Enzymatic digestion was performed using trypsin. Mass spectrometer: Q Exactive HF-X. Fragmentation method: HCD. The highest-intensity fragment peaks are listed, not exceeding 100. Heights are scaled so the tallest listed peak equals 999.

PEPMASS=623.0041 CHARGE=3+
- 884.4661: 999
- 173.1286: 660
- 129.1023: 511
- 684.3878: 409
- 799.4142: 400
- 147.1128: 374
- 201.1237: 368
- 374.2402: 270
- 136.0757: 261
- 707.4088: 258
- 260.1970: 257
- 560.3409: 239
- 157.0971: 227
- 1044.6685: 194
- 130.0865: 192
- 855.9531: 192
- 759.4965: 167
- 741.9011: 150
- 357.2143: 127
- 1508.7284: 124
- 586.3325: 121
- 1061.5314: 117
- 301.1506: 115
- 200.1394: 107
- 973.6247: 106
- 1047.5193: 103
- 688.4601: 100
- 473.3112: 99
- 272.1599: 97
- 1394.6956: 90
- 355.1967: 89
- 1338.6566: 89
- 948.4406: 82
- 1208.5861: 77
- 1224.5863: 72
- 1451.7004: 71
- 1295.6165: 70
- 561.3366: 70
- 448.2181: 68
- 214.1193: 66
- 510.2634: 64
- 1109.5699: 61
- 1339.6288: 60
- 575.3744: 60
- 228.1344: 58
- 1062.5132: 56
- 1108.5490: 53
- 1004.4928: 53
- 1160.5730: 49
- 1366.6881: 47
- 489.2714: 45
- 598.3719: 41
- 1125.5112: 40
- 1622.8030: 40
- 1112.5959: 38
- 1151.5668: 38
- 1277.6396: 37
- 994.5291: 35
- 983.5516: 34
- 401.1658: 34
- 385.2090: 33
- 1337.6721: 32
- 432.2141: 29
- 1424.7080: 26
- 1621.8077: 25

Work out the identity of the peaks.
y1	147.1128
y2	260.1970
y3	374.2402
y4	473.3112
y5	560.3409
y6	707.4088
y8	983.5516
y9	1112.5959
y11 2+	684.3878
y12 2+	741.9011
y13 2+	799.4142
y14 2+	855.9531
y15 2+	884.4661
b2	157.0971
b4	385.2090
b9	1047.5193
b12	1394.6956
y1-NH3	130.0865
y3-NH3	357.2143
y5-NH3 2+	272.1599
a2	129.1023
internal-NI-CO	200.1394
internal-VN	214.1193
internal-NI	228.1344
internal-SVN	301.1506
internal-GIDD	401.1658
internal-FSVN	448.2181
immonium Y	136.0757

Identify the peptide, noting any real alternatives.
VGIDDVREYLFSVNIK (99%)